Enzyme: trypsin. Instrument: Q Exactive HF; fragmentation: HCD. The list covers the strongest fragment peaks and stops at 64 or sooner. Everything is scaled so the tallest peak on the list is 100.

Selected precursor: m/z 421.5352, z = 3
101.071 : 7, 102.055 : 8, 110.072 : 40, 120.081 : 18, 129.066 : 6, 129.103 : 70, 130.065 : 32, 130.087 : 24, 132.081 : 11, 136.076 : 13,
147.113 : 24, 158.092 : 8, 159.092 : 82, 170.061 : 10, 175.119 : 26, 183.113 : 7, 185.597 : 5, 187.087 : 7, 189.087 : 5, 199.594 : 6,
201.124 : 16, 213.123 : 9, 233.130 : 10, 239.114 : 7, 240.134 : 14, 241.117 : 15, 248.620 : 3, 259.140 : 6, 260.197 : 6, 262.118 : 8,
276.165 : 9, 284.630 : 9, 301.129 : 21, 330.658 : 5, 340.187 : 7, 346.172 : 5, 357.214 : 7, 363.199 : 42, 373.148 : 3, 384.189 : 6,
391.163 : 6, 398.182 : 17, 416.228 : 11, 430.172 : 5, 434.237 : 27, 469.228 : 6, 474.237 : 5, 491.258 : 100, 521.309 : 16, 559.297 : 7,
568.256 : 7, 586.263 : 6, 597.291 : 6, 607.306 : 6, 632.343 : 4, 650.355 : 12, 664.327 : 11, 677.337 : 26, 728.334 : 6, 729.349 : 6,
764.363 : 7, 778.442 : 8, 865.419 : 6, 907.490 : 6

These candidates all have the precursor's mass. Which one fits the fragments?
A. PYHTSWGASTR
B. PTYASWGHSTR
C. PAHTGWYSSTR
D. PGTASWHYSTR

Candidate A.

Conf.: 0.99
Peak labels: 101.071 = internal-GA-CO; 110.072 = H immonium; 129.066 = internal-GA; 136.076 = Y immonium; 158.092 = y1-NH3; 159.092 = W immonium; 175.119 = y1; 189.087 = internal-TS; 199.594 = b3²⁺; 233.130 = a2; 239.114 = internal-HT; 241.117 = b4-H2O²⁺; 259.140 = y2-NH3; 276.165 = y2; 284.630 = b5-H2O²⁺; 301.129 = internal-YH; 330.658 = y6-NH3²⁺; 346.172 = y3-NH3; 363.199 = y3; 398.182 = b3; 416.228 = y4-H2O; 434.237 = y4; 474.237 = y5-NH3; 491.258 = y5; 568.256 = b5-H2O; 586.263 = b5; 677.337 = y6; 764.363 = y7; 865.419 = y8